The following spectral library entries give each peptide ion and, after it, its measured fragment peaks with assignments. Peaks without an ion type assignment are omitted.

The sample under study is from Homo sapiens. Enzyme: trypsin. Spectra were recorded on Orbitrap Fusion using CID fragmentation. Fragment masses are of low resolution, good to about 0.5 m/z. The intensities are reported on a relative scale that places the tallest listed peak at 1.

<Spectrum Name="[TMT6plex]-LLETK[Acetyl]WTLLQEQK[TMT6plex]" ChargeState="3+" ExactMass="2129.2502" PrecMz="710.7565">
<productMz>376.2 504.3 505.3 563.4 572.7 620.1 628.7 633.2 685.7 761.4 814.3 856.4 878.3 987.5</productMz>
<intensity>0.37 0.41 0.14 0.20 0.13 1.00 0.18 0.31 0.82 0.25 0.84 0.11 0.27 0.12</intensity>
<ann>"y1" "y2" "y2 13C" "b7-H2O²⁺" "b7²⁺" "b8-H2O²⁺" "b8²⁺ or y8-H2O²⁺" "y3" "b9²⁺" "y4" "b11²⁺" "b5" "b12²⁺" "y6"</ann>
</Spectrum>
Est. probability: 95%

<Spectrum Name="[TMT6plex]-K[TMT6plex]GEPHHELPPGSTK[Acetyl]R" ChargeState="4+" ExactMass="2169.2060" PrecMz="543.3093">
<productMz>344.3 387.1 392.8 425.3 449.3 462.9 504.4 582.4 590.2 637.4 687.3 688.4 693.9 699.4 784.4 785.5 897.5</productMz>
<intensity>0.06 0.20 1.00 0.48 0.04 0.73 0.18 0.06 0.02 0.18 0.14 0.03 0.94 0.13 0.25 0.04 0.04</intensity>
<ann>"y6²⁺" "b3²⁺" "y7²⁺" "b7³⁺" "y8²⁺" "b8³⁺" "b5²⁺" "y10²⁺" "y5" "b7²⁺" "y6" "y6 13C" "b8²⁺" "y12²⁺" "y7" "y7 13C" "y8"</ann>
</Spectrum>
Est. probability: 99%

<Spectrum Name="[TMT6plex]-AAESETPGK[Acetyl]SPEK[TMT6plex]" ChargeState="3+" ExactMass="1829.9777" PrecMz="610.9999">
<productMz>301.9 345.4 376.3 430.3 444.2 487.2 498.5 505.3 507.5 557.8 563.0 572.0 584.4 602.3 603.4 689.3 690.3 717.3 800.3 818.3 819.3 1229.6</productMz>
<intensity>0.20 0.09 0.05 0.07 0.21 1.00 0.18 0.05 0.54 0.06 0.15 0.36 0.04 0.42 0.11 0.24 0.08 0.07 0.05 0.33 0.12 0.04</intensity>
<ann>"y3²⁺" "y4²⁺" "y1" "y5²⁺" "y10³⁺" "b8²⁺ or y11³⁺" "y7-H2O²⁺" "y2" "y7²⁺" "y8²⁺" "b9-H2O²⁺" "b9²⁺" "y3-H2O" "y3" "y3 13C" "y4" "y4 13C" "b5" "b6-H2O" "b6" "b6 13C" "b10"</ann>
</Spectrum>
Est. probability: 99%